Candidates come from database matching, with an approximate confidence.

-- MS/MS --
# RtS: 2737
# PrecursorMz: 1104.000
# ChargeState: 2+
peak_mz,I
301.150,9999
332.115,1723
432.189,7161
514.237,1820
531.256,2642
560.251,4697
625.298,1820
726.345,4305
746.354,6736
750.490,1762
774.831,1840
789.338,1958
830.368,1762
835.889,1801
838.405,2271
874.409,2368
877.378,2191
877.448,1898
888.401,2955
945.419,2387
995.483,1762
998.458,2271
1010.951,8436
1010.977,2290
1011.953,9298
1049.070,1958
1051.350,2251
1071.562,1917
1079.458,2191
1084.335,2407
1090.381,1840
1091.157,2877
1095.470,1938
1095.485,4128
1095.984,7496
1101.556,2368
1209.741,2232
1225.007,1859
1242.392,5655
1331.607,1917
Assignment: AFDKYTWSSLMMSQVMNPA
Est. probability: 90%
Mods: none | Chemical formula: C98H147N23O29S3 | Share of listed intensity explained: 49% | Bond coverage: 8 of 18 | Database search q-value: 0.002 | Species: Mus musculus | Observed mass: 2205.985 Da
Labelled peaks:
301.150	y3 +NPA
432.189	y4 +M
531.256	y5 +V
746.354	y7 +SQ
877.378	y8 +M
625.298	b5
726.345	b6 +T
888.401	b15++
1010.951	b17++ +MN
514.237	y5-NH3
830.368	b14-NH3++
945.419	b16-NH3++
1095.485	precursor-NH3++
1095.984	precursor-NH3++ 13C

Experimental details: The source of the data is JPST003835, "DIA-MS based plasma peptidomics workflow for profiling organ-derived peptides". The sample was obtained from Mus musculus. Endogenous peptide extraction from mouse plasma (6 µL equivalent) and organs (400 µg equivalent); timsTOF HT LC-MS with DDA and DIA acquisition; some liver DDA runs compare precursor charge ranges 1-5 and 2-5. The sample: material: plasma; extract: endogenous peptide extract. Enzyme field: none; sample not digested. MS instrument: timsTOF HT.